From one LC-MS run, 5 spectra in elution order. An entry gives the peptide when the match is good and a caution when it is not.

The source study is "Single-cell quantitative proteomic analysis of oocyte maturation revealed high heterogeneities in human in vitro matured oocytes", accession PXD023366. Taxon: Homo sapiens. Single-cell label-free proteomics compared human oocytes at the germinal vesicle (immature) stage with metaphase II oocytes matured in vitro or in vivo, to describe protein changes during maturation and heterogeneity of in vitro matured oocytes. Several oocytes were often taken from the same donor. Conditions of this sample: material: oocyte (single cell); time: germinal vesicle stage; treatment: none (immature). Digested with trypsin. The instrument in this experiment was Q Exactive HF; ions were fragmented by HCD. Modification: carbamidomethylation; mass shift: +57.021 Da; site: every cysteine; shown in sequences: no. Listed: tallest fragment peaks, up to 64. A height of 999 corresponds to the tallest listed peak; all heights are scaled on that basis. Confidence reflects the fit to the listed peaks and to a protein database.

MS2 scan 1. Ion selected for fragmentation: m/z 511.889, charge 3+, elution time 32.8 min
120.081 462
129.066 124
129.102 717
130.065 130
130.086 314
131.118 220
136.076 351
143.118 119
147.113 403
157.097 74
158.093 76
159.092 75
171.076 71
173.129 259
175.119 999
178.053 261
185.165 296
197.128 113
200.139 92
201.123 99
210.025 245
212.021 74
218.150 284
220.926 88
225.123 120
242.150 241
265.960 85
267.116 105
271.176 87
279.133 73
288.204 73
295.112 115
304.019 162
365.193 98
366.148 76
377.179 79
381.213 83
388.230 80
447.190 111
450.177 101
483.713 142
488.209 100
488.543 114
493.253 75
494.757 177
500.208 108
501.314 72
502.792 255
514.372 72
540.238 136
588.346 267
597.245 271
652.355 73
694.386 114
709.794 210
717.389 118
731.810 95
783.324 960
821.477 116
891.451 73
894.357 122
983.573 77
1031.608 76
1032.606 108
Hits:
1) AGGIETIANEYSDR with a calcium ion in place of two protons (+37.947 Da) (unlocalised) [tentative]
Fragment ions:
120.081 462 n/a
129.066 124 b2+
129.102 717 n/a
130.065 130 n/a
130.086 314 n/a
131.118 220 n/a
136.076 351 immonium Y
143.118 119 n/a
147.113 403 n/a
157.097 74 n/a
158.093 76 a3+
159.092 75 n/a
171.076 71 n/a
173.129 259 n/a
175.119 999 y1+
178.053 261 n/a
185.165 296 n/a
197.128 113 n/a
200.139 92 n/a
201.123 99 n/a
210.025 245 n/a
212.021 74 n/a
218.150 284 n/a
220.926 88 n/a
225.123 120 n/a
242.150 241 n/a
265.960 85 n/a
267.116 105 n/a
271.176 87 n/a
279.133 73 n/a
288.204 73 n/a
295.112 115 n/a
304.019 162 n/a
365.193 98 n/a
366.148 76 n/a
377.179 79 y3+
381.213 83 n/a
388.230 80 n/a
447.190 111 n/a
450.177 101 n/a
483.713 142 n/a
488.209 100 y13+++
488.543 114 y13+++ M+1
493.253 75 n/a
494.757 177 n/a
500.208 108 n/a
501.314 72 n/a
502.792 255 n/a
514.372 72 n/a
540.238 136 y4+
588.346 267 n/a
597.245 271 n/a
652.355 73 n/a
694.386 114 n/a
709.794 210 n/a
717.389 118 n/a
731.810 95 y13++
783.324 960 y6+
821.477 116 n/a
891.451 73 n/a
894.357 122 n/a
983.573 77 n/a
1031.608 76 n/a
1032.606 108 n/a

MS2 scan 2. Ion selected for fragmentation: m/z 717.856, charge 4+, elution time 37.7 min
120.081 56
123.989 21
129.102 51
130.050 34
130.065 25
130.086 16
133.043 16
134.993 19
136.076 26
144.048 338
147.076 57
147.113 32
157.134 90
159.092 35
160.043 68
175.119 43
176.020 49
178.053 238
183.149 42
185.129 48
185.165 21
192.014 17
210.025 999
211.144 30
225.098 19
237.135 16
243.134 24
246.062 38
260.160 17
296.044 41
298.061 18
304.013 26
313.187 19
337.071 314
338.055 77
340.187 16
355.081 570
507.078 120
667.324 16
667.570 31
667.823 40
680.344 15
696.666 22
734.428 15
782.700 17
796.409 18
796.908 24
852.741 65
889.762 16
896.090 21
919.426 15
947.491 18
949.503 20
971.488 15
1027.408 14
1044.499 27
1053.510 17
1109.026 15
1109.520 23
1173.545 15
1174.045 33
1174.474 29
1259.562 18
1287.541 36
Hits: unidentified

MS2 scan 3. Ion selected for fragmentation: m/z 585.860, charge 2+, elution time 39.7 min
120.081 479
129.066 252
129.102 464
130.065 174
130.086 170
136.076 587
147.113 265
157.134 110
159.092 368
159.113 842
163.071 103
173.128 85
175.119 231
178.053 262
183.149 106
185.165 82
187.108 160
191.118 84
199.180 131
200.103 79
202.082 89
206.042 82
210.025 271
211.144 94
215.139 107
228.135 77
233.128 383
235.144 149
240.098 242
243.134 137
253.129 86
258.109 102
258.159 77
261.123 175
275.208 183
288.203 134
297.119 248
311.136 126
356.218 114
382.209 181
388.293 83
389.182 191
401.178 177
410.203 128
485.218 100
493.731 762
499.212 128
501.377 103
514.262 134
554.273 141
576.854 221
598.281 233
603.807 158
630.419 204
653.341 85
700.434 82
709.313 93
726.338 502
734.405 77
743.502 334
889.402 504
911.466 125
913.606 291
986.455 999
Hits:
1) EQGLIEILKK [firm]
PTMs: none; Monoisotopic mass: 1169.7020 Da; Explained intensity: 22%; Taxon: Homo sapiens
Fragment ions:
120.081 479 n/a
129.066 252 n/a
129.102 464 y1-H2O+
130.065 174 n/a
130.086 170 y1-NH3+
136.076 587 n/a
147.113 265 y1+
157.134 110 n/a
159.092 368 n/a
159.113 842 n/a
163.071 103 n/a
173.128 85 n/a
175.119 231 n/a
178.053 262 n/a
183.149 106 n/a
185.165 82 n/a
187.108 160 n/a
191.118 84 n/a
199.180 131 n/a
200.103 79 n/a
202.082 89 n/a
206.042 82 n/a
210.025 271 n/a
211.144 94 n/a
215.139 107 n/a
228.135 77 n/a
233.128 383 n/a
235.144 149 n/a
240.098 242 b2-H2O+
243.134 137 n/a
253.129 86 n/a
258.109 102 b2+
258.159 77 n/a
261.123 175 n/a
275.208 183 y2+
288.203 134 n/a
297.119 248 b3-H2O+
311.136 126 n/a
356.218 114 n/a
382.209 181 n/a
388.293 83 y3+
389.182 191 n/a
401.178 177 n/a
410.203 128 b4-H2O+
485.218 100 n/a
493.731 762 n/a
499.212 128 n/a
501.377 103 y4+
514.262 134 n/a
554.273 141 n/a
576.854 221 p-H2O++
598.281 233 n/a
603.807 158 n/a
630.419 204 y5+
653.341 85 n/a
700.434 82 n/a
709.313 93 n/a
726.338 502 n/a
734.405 77 n/a
743.502 334 y6+
889.402 504 n/a
911.466 125 n/a
913.606 291 y8+
986.455 999 n/a

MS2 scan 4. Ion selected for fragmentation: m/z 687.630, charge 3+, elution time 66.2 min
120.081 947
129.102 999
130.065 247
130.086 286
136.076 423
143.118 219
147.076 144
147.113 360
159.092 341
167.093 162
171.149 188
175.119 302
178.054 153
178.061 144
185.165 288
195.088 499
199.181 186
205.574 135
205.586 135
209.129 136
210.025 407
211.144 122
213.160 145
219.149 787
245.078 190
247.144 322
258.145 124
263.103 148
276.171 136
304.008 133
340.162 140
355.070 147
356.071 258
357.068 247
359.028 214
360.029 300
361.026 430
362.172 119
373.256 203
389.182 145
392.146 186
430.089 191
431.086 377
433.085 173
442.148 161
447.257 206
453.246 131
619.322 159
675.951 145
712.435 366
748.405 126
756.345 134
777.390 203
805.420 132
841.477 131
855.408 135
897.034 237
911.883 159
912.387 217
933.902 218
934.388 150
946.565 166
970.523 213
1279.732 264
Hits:
1) GHYTEGAELMESVMDVVR plus a calcium ion in place of two protons (+37.947 Da), site not determined [tentative]
Fragment ions:
120.081 947 n/a
129.102 999 n/a
130.065 247 n/a
130.086 286 n/a
136.076 423 immonium Y
143.118 219 n/a
147.076 144 n/a
147.113 360 n/a
159.092 341 n/a
167.093 162 a2+
171.149 188 n/a
175.119 302 y1+
178.054 153 n/a
178.061 144 n/a
185.165 288 n/a
195.088 499 b2+
199.181 186 n/a
205.574 135 n/a
205.586 135 n/a
209.129 136 n/a
210.025 407 n/a
211.144 122 n/a
213.160 145 n/a
219.149 787 n/a
245.078 190 n/a
247.144 322 n/a
258.145 124 n/a
263.103 148 n/a
276.171 136 n/a
304.008 133 n/a
340.162 140 n/a
355.070 147 n/a
356.071 258 n/a
357.068 247 n/a
359.028 214 n/a
360.029 300 n/a
361.026 430 n/a
362.172 119 n/a
373.256 203 y3+
389.182 145 n/a
392.146 186 n/a
430.089 191 n/a
431.086 377 n/a
433.085 173 n/a
442.148 161 b8++
447.257 206 n/a
453.246 131 n/a
619.322 159 y5+
675.951 145 n/a
712.435 366 n/a
748.405 126 n/a
756.345 134 n/a
777.390 203 n/a
805.420 132 y7+
841.477 131 n/a
855.408 135 n/a
897.034 237 n/a
911.883 159 n/a
912.387 217 n/a
933.902 218 y16++
934.388 150 n/a
946.565 166 n/a
970.523 213 n/a
1279.732 264 n/a

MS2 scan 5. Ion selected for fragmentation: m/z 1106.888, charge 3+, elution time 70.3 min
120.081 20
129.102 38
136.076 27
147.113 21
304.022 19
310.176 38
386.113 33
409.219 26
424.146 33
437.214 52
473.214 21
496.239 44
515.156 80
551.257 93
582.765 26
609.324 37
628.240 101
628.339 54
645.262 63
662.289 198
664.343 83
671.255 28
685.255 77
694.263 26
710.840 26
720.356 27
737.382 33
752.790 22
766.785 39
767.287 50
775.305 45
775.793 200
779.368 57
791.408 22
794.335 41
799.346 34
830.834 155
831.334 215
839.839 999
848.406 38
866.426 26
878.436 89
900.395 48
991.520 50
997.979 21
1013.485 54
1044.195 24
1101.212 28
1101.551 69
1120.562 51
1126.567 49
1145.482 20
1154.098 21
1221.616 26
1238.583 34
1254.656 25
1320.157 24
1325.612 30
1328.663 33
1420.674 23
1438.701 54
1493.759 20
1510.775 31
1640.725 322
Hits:
1) LGEHNIDVLEGNEQFINAAKIITHPNFNGN [firm]
PTMs: none; Monoisotopic mass: 3317.6429 Da; Explained intensity: 28%; Taxon: Sus scrofa
Fragment ions:
120.081 20 immonium F
129.102 38 n/a
136.076 27 n/a
147.113 21 n/a
304.022 19 n/a
310.176 38 n/a
386.113 33 n/a
409.219 26 a4+
424.146 33 n/a
437.214 52 b4+
473.214 21 int PNFN
496.239 44 n/a
515.156 80 n/a
551.257 93 b5+
582.765 26 n/a
609.324 37 n/a
628.240 101 n/a
628.339 54 n/a
645.262 63 y6-NH3+
662.289 198 y6+
664.343 83 b6+
671.255 28 n/a
685.255 77 n/a
694.263 26 n/a
710.840 26 b13++
720.356 27 n/a
737.382 33 n/a
752.790 22 n/a
766.785 39 n/a
767.287 50 n/a
775.305 45 n/a
775.793 200 n/a
779.368 57 b7+
791.408 22 n/a
794.335 41 n/a
799.346 34 y7+
830.834 155 n/a
831.334 215 n/a
839.839 999 n/a
848.406 38 b15++
866.426 26 n/a
878.436 89 b8+
900.395 48 y8+
991.520 50 b9+
997.979 21 n/a
1013.485 54 y9+
1044.195 24 n/a
1101.212 28 p-NH3+++
1101.551 69 p-NH3+++ M+1
1120.562 51 b10+
1126.567 49 y10+
1145.482 20 n/a
1154.098 21 n/a
1221.616 26 n/a
1238.583 34 n/a
1254.656 25 y11+
1320.157 24 n/a
1325.612 30 n/a
1328.663 33 n/a
1420.674 23 b13+
1438.701 54 n/a
1493.759 20 y14-NH3+
1510.775 31 y14+
1640.725 322 n/a